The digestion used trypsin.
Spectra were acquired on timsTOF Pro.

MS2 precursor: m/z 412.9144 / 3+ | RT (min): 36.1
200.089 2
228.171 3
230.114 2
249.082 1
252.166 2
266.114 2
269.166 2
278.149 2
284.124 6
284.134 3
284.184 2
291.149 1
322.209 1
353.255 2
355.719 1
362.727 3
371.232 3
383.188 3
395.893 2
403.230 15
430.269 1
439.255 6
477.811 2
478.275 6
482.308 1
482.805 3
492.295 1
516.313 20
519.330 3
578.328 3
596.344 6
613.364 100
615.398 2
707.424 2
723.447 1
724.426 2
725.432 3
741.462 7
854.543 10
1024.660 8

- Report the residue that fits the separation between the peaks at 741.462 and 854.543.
  Between the peaks lies a gap of 113.081, matching leucine or isoleucine (L/I), for which the residue mass is 113.084.

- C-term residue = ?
  R (arginine).

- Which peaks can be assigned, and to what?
  403.230 -> y3; 516.313 -> y4; 613.364 -> y5; 741.462 -> y6; 371.232 -> y6++; 854.543 -> y7; 1024.660 -> y9; 284.124 -> b3; 383.188 -> b4; 596.344 -> y5-NH3; 723.447 -> y6-H2O; 724.426 -> y6-NH3; 362.727 -> y6-NH3++; 266.114 -> b3-H2O; 439.255 -> int(PLLD)

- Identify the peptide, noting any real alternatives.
  DPAVLKPLLDR
Confidence in the match: almost certain, 99%
Other contenders: n/a

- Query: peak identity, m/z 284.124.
  The ion observed at m/z 284.124 is b3. It represents the first 3 residues (DPA), charge 1+.

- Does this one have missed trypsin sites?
  No missed sites.